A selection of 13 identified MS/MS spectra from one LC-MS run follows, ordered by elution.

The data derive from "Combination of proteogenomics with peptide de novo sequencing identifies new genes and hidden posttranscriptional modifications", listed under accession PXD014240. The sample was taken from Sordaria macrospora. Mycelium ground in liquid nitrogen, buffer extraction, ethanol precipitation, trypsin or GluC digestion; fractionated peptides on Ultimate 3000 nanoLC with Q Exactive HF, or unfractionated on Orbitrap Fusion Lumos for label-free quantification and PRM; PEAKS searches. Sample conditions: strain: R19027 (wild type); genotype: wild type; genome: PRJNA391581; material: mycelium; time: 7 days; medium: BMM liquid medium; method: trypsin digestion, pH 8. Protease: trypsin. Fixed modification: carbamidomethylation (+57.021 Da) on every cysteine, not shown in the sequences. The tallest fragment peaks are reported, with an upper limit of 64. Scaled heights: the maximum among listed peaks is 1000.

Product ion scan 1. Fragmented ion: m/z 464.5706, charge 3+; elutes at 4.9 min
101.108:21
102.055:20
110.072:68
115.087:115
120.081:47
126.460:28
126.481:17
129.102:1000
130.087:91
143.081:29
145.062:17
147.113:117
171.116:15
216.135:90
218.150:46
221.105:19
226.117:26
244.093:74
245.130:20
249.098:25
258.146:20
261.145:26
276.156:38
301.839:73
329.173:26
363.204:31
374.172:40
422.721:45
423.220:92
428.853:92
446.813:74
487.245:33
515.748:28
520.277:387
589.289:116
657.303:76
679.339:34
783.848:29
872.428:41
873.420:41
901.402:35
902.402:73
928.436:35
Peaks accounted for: y1 +K (147.113), y2 +E (276.156), y3 +F (423.220), y4 +P (520.277), y5++ +H (329.173), y7 +DE (901.402), b2 +SK (216.135), b3 +F (363.204), b7 (872.428), y1-H2O (129.102), y1-NH3 (130.087), y2-H2O (258.146), int(PFE) (374.172), Imm-K (101.108), Imm-E (102.055), Imm-H (110.072), Imm-F (120.081)
Likeliest peptide: SKFKDEHPFEK
Confidence: very strong
Molecular formula: C64H94N16O19

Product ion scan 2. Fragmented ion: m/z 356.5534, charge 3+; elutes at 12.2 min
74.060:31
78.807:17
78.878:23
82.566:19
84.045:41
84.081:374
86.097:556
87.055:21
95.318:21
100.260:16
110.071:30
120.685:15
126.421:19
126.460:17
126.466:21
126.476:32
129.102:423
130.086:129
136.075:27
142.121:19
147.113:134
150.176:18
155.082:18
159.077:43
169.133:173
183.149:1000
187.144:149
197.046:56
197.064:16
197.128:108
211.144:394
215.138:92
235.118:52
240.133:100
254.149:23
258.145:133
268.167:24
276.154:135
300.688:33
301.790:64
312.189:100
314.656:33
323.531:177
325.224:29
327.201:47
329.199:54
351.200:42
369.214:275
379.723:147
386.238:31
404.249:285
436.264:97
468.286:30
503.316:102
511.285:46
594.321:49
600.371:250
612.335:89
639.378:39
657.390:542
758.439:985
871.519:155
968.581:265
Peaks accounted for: y1 +K (147.113), y1++ (74.060), y7 (758.439), y7++ (379.723), y8 +L (871.519), y8++ (436.264), y9 +P (968.581), y9+++ (323.531), b2 +VP (197.128), y1-H2O (129.102), y1-NH3 (130.086), a2 (169.133), int(PLG) (268.167), int(LVN) (327.201), Imm-K-NH3 (84.081), Imm-L/I (86.097), Imm-N (87.055)
Likeliest peptide: VPLGDLVNLK
Confidence: strong
Molecular formula: C49H86N12O14

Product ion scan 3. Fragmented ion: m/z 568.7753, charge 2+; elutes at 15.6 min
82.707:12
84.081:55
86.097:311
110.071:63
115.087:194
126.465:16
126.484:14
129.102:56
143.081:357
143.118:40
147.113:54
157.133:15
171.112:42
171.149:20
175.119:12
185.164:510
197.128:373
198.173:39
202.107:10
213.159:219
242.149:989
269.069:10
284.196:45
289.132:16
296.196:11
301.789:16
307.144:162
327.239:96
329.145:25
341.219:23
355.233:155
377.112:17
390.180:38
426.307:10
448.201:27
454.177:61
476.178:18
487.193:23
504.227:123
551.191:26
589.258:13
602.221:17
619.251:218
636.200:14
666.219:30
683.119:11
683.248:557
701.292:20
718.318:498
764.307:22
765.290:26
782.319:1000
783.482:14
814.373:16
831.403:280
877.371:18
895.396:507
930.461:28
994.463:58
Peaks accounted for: y1 +K (147.113), y2 +C (307.144), y3 +M(+15.99) (454.177), y5 +DN (683.248), y6 +V (782.319), y7 +I (895.396), y7++ (448.201), y8 +V (994.463), b2 +AA (143.081), b3 +V (242.149), b4 +I (355.233), y1-H2O (129.102), y2-H2O (289.132), y3-CH4SO (390.180), y4-CH4SO (504.227), y4-NH3 (551.191), y5-CH4SO (619.251), y5-NH3 (666.219), y6-CH4SO (718.318), y6-H2O (764.307), y6-NH3 (765.290), y7-CH4SO (831.403), a2 (115.087), a4 (327.239), int(AV-CO) (143.118), int(AV) (171.112), int(VI-CO) (185.164), int(VI) (213.159), int(AVI) (284.196), int(VDN) (329.145), int(DNM(+15.99)) (377.112), int(VDNM(+15.99)) (476.178), Imm-K-NH3 (84.081), Imm-L/I (86.097)
Likeliest peptide: AAVIVDNM(+15.99)CK
Confidence: very strong
Molecular formula: C46H81N13O16S2

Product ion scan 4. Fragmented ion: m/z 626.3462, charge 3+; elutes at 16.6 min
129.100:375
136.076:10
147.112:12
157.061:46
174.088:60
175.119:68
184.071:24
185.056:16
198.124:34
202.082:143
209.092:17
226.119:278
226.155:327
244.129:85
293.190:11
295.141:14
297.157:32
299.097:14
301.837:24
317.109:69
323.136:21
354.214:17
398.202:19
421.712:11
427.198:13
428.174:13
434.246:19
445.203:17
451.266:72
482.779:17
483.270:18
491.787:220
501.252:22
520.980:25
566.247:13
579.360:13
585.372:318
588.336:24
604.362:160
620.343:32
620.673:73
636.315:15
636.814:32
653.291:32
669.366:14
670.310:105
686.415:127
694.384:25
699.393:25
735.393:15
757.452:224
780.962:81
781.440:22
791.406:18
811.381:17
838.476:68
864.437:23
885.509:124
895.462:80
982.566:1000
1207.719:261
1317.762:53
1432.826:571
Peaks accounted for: y1 +R (175.119), y5 (585.372), y5++ (293.190), y6 +T (686.415), y7 +A (757.452), y8 +Q (885.509), y9 +P (982.566), y9++ (491.787), y11 +PK (1207.719), y11++ (604.362), y13 +PQ (1432.826), y14++ +K (780.962), y14+++ (520.980), y15++ +D (838.476), b2 +NS (202.082), b3 +D (317.109), b4 +K (445.203), b6 +PQ (670.310), b8 +PK (895.462), y9-H2O++ (482.779), y9-NH3++ (483.270), y12-H2O (1317.762), b2-H2O (184.071), b2-NH3 (185.056), b3-H2O (299.097), b4-NH3 (428.174), b6-NH3 (653.291), a2 (174.088), precursor-H2O+++ (620.343), precursor-NH3+++ (620.673), int(PQ-CO) (198.124), int(PQ) (226.119), int(KP) (226.155), int(DK) (244.129), int(PQA) (297.157), int(KPQ) (354.214), int(PQAT) (398.202), int(KPQP) (451.266)
Likeliest peptide: NSDKPQPKPQATPVTLR
Confidence: very strong
Molecular formula: C81H137N25O26

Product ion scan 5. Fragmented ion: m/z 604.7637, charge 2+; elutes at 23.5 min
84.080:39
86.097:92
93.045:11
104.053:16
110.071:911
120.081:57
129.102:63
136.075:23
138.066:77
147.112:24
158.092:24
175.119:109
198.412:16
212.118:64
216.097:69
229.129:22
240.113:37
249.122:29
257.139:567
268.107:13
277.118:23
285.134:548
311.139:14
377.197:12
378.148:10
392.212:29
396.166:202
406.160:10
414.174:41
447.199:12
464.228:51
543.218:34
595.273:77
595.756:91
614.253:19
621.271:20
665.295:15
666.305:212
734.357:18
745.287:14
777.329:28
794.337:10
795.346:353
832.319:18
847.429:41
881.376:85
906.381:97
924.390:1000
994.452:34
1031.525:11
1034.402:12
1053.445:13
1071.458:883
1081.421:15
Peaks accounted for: y1 +R (175.119), y3 +MA (377.197), y4 +S (464.228), y5 +M (595.273), y6 +A (666.305), y7 +E (795.346), y8 +E (924.390), y9 +F (1071.458), b2 +HF (285.134), b3 +E (414.174), b4 +E (543.218), b5 +A (614.253), b9 (1034.402), y1-NH3 (158.092), y2-NH3 (229.129), y4-NH3 (447.199), y7-H2O (777.329), y8-H2O (906.381), y9-H2O (1053.445), b3-H2O (396.166), a2 (257.139), precursor-H2O++ (595.756), int(FE-CO) (249.122), int(FE) (277.118), int(FEE) (406.160), Imm-M (104.053), Imm-H (110.071), Imm-F (120.081)
Likeliest peptide: HFEEAMSMAR
Confidence: very strong
Molecular formula: C50H77N15O16S2

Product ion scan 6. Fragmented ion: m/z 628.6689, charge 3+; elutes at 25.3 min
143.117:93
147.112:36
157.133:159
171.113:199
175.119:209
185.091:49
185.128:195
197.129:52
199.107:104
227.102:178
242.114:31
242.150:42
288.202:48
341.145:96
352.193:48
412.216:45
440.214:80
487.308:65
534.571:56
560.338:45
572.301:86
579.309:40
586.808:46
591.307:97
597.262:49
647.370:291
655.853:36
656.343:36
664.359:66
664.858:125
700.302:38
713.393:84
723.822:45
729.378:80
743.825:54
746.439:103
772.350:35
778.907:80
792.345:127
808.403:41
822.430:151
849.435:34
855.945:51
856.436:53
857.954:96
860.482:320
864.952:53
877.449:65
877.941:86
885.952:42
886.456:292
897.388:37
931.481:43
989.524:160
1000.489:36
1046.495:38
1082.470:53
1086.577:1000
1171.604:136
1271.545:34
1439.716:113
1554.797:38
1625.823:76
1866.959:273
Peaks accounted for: y1 +R (175.119), y4 +GVR (487.308), y6++ +SE (352.193), y11++ (664.359), y16++ (885.952), b2 +LG (171.113), b3 +A (242.150), b11++ (591.307), y11-NH3++ (655.853), y12-NH3 (1439.716), y14-NH3 (1625.823), y16-NH3++ (877.449), a2 (143.117)
Likeliest peptide: LGASVEPLREESEGVRR
Confidence: strong
Molecular formula: C78H134N26O28

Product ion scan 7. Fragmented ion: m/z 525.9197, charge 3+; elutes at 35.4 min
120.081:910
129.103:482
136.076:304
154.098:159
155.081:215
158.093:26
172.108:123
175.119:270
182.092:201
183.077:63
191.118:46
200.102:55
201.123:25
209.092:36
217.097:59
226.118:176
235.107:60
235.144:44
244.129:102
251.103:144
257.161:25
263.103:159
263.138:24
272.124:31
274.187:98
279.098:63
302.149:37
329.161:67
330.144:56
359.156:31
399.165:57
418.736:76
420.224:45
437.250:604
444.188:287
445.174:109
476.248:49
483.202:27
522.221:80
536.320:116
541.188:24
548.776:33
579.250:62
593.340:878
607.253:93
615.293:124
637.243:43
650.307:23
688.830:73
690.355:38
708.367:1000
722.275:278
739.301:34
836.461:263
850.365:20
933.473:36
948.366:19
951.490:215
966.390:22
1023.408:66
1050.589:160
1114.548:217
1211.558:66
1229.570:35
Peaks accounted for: y1 +R (175.119), y2 +V (274.187), y3 +Y (437.250), y4 +V (536.320), y5 +G (593.340), y6 +D (708.367), y7 +K (836.461), y7++ (418.736), y8 +D (951.490), y8++ (476.248), y9 +Y (1114.548), y10 +D (1229.570), y10++ (615.293), y11++ +F (688.830), b2 +QA (200.102), y1-NH3 (158.093), y2-NH3 (257.161), y3-NH3 (420.224), y6-H2O (690.355), y8-H2O (933.473), y9-H2O++ (548.776), y10-H2O (1211.558), b2-H2O (182.092), b2-NH3 (183.077), b3-H2O (329.161), b3-NH3 (330.144), b4-H2O (444.188), b4-NH3 (445.174), b5-H2O (607.253), b6-H2O (722.275), b7-H2O (850.365), b8-NH3 (966.390), b8-H2O++ (483.202), b9-NH3 (1023.408), a2 (172.108), int(FD-CO) (235.107), int(VY-CO) (235.144), int(DK) (244.129), int(DY-CO) (251.103), int(FD) (263.103), int(VY) (263.138), int(DGV) (272.124), int(DY) (279.098), int(DKD) (359.156), int(DYDK) (522.221), Imm-F (120.081), Imm-Y (136.076)
Likeliest peptide: QAFDYDKDGVYVR
Confidence: very strong
Molecular formula: C71H102N18O23

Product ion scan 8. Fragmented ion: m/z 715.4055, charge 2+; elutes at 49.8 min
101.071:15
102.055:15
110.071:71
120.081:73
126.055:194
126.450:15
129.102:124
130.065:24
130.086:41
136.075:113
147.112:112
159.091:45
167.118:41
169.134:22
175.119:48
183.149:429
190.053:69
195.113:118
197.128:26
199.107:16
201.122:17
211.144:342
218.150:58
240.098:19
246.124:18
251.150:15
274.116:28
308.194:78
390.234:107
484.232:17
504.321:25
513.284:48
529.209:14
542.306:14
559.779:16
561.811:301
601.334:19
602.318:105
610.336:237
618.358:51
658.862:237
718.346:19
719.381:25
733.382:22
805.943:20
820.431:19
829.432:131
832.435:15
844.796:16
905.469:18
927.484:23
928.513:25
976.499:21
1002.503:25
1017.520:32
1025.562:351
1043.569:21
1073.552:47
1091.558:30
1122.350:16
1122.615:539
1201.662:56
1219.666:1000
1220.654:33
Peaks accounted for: y1 +K (147.112), y2 +A (218.150), y4 +TA (390.234), y6 +PD (602.318), y8 +LN (829.432), y9 +V (928.513), y10 +P (1025.562), y10++ (513.284), y11 +P (1122.615), y11++ (561.811), y12 +P (1219.666), y12++ (610.336), y13++ +P (658.862), b2 +LP (211.144), b3 +P (308.194), y1-H2O (129.102), y1-NH3 (130.086), y2-NH3 (201.122), y12-H2O (1201.662), y12-H2O++ (601.334), a2 (183.149), int(PP-CO) (167.118), int(PV-CO) (169.134), int(PP) (195.113), int(PV) (197.128), int(PPPVLN) (618.358)
Likeliest peptide: LPPPPVLNPDTAAK
Confidence: very strong
Molecular formula: C66H108N16O19

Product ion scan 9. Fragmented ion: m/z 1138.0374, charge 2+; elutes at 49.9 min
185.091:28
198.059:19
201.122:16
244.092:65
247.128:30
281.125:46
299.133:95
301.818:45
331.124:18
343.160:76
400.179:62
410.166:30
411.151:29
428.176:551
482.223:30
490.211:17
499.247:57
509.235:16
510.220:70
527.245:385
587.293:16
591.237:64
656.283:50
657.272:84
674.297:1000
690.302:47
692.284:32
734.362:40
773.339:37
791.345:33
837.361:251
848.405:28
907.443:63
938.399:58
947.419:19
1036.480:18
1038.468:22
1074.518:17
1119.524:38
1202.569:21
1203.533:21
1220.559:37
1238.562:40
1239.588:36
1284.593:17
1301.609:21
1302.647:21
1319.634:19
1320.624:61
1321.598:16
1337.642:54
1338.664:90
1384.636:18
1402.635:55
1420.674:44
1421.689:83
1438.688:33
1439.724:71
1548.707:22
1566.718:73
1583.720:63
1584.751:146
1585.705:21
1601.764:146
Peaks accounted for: y2 +VE (247.128), y4 +NE (490.211), y6 +PS (674.297), y7 +Y (837.361), y8 +T (938.399), y11 +TTV (1239.588), b2 +SI (201.122), b5 +KEE (587.293), b6 +F (734.362), b7 +N (848.405), b9 +ST (1036.480), b11 +TT (1238.562), b12 +V (1337.642), b13 +T (1438.688), b14 +Y (1601.764), y6-H2O (656.283), y6-NH3 (657.272), b10-H2O (1119.524), b11-H2O (1220.559), b12-H2O (1319.634), b12-NH3 (1320.624), b13-H2O (1420.674), b13-NH3 (1421.689), b14-H2O (1583.720), b14-NH3 (1584.751), int(PS) (185.091), int(NE) (244.092), int(PSN) (299.133), int(SNE) (331.124), int(NEV) (343.160), int(PSNE) (428.176)
Likeliest peptide: SIKEEFNSTTTVTYPSNEVE
Confidence: very strong
Molecular formula: C98H151N23O39

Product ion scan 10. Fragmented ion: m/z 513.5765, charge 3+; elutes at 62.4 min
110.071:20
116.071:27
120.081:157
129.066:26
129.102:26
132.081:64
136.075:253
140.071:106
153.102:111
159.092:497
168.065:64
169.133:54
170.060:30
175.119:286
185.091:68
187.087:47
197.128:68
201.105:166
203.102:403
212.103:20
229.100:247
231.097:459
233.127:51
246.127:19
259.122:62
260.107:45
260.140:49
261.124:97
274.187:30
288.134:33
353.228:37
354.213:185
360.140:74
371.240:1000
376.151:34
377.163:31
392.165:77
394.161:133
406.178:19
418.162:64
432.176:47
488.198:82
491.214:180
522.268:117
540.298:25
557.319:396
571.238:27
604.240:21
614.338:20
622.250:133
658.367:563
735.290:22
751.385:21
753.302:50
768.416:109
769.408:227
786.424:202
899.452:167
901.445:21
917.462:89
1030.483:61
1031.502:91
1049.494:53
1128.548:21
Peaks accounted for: y1 +R (175.119), y2 +V (274.187), y3 +P (371.240), y4 +W (557.319), y5 +T (658.367), y6 +Q (786.424), y7 +M (917.462), b2 +TE (231.097), b3 +Y (394.161), b4 +P (491.214), b5 +M (622.250), y3-H2O (353.228), y3-NH3 (354.213), y4-NH3 (540.298), y6-H2O (768.416), y7-H2O (899.452), b3-H2O (376.151), b5-H2O (604.240), b6-H2O (735.290), a2 (203.102), int(PV-CO) (169.133), int(PV) (197.128), int(PM-CO) (201.105), int(PM) (229.100), int(YP-CO) (233.127), int(MQ) (260.107), int(TW-CO) (260.140), int(YP) (261.124), int(TW) (288.134), int(PMM) (360.140), int(YPM) (392.165), int(PMMQ) (488.198), Imm-Y (136.075), Imm-W (159.092)
Likeliest peptide: TEYPMMQTWPVR
Confidence: very strong
Molecular formula: C69H103N17O19S2

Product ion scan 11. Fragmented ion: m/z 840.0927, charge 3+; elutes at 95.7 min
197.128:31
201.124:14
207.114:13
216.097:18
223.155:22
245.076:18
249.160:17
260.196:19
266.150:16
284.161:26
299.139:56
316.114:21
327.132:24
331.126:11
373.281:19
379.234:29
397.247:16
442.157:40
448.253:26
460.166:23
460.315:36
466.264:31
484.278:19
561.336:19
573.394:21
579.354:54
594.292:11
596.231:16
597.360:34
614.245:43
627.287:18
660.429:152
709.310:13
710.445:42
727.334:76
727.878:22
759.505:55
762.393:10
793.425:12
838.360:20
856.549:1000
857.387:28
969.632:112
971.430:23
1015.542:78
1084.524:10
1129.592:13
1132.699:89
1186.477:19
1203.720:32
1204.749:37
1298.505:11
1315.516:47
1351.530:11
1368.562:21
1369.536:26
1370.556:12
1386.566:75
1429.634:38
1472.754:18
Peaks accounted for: y2 +LK (260.196), y3 +L (373.281), y4 +S (460.315), y5 +L (573.394), y6 +S (660.429), y7 +V (759.505), y8 +P (856.549), y9 +L (969.632), y10 +Y (1132.699), y11 +A (1203.720), b2 +YY (327.132), b3 +D (442.157), b5 +TA (614.245), b6 +L (727.334), b10 (1186.477), b11 +E (1315.516), b12 +A (1386.566), b5-H2O (596.231), b6-H2O (709.310), b7-H2O (838.360), b11-NH3 (1298.505), b12-H2O (1368.562), b12-NH3 (1369.536), a2 (299.139), int(PV) (197.128), int(SL) (201.124), int(TN) (216.097), int(DE) (245.076), int(PVS-H2O) (266.150), int(PVS) (284.161), int(DEA) (316.114), int(TND) (331.126), int(LPVS) (397.247), int(ETND) (460.166), int(PVSLS) (484.278), int(PVSLSL) (597.360)
Likeliest peptide: YYDTALETNDEAYLPVSLSLLK
Confidence: very strong
Molecular formula: C115H176N24O39
Probably mixed in: HFINDPNHLVLTALQSTTLLNPGVALDTTNK (4+), giving b5 (627.287), y7 (762.393), y10 (1015.542), b13 (1472.754)

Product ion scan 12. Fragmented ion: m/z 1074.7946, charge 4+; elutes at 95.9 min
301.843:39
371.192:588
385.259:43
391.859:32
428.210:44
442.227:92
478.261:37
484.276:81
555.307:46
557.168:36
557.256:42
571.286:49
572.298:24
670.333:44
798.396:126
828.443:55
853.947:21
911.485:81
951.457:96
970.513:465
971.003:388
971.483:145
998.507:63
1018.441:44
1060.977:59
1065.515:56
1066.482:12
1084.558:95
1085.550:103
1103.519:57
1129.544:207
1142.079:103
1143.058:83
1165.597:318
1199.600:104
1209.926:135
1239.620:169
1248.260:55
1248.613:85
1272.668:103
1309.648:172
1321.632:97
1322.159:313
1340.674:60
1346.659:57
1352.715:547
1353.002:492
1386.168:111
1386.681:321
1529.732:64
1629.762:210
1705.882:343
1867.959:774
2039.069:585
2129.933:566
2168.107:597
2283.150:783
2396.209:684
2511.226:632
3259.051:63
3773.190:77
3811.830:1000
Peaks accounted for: y3 +PIR (385.259), y15 (1705.882), y17++ +AY (970.513), y18 +V (2039.069), y19 +E (2168.107), y19++ (1084.558), y20 +D (2283.150), y20++ (1142.079), y21 +L (2396.209), y22 +D (2511.226), y23++ +M (1321.632), y24++ +E (1386.168), b3 +IQE (371.192), b4 +L (484.276), b5 +A (555.307), b6 +D (670.333), b7 +Q (798.396), b8 +I (911.485), b20++ (1129.544), b18-H2O++ (998.507), int(LADQ) (428.210), int(QELA) (442.227), y24++ 13C (1386.681)
Likeliest peptide: IQELADQIKAETGKEMDLDEVAYGFLTVANETMTRPIR
Confidence: strong
Molecular formula: C186H303N49O63S2

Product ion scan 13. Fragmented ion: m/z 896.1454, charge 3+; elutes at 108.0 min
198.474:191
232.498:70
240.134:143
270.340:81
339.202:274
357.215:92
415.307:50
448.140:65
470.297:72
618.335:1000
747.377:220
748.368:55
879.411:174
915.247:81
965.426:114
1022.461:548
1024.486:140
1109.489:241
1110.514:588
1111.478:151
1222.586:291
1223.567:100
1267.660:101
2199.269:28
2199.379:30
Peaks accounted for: y5 (618.335), y6 +E (747.377), y9 +GSM (1022.461), y11 +LS (1222.586), b4 (357.215), b5 +I (470.297), b3-H2O (240.134), b4-H2O (339.202)
Likeliest peptide: GLSVITDSPSPIVVVLSGSMEPAFQR
Confidence: strong
Molecular formula: C119H196N30O38S